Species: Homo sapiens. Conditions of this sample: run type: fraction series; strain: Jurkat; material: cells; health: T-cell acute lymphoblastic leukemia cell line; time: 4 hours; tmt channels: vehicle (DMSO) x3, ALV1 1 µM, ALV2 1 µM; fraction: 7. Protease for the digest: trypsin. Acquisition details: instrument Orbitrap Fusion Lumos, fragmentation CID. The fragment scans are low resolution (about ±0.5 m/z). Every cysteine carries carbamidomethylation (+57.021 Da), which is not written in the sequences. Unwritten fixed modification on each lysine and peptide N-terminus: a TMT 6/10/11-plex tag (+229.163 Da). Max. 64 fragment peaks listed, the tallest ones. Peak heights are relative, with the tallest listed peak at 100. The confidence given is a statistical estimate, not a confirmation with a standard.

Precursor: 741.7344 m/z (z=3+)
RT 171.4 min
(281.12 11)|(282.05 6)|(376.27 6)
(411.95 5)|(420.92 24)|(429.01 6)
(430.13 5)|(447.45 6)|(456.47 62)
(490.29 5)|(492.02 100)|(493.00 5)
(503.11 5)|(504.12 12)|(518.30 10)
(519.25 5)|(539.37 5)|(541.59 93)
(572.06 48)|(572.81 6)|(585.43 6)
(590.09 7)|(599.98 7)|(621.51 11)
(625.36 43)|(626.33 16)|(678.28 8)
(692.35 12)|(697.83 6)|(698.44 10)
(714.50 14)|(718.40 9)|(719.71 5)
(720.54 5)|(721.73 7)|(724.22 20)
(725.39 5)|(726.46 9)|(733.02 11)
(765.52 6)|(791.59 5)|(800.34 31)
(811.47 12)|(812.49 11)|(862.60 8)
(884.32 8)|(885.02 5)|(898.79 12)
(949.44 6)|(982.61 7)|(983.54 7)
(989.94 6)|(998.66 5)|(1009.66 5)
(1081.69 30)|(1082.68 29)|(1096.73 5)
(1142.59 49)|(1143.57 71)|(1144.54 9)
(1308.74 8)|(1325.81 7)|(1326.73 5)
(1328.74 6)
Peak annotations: 625.36 [y(6)], 811.47 [y(7)], 1142.59 [y(10)], 572.06 [y(10)^2+], 621.51 [y(11)^2+], 692.35 [y(13)^2+], 726.46 [b(6)], 420.92 [b(8)^2+], 456.47 [b(9)^2+], 982.61 [b(10)], 492.02 [b(10)^2+], 1081.69 [b(11)], 541.59 [b(11)^2+], 590.09 [b(12)^2+], 800.34 [b(15)^2+], 765.52 [b(7)-H2O], 585.43 [a(5)], 626.33 [y(6) isotope]
Candidate sequences: {"ASAPGLGGAAVPSFWPPNAAR": "good"}
Mods: only the fixed ones; Molecular formula: C99[13C]4H156N27[15N]O27; Precursor error: +0.6 ppm; Intensity explained: 57%; Species: Homo sapiens; Precursor neutral mass: 2222.181 Da; Cleavage: one end was not made by the enzyme; Stretches of unproven order: A1-L6, S13-F14, P16-R21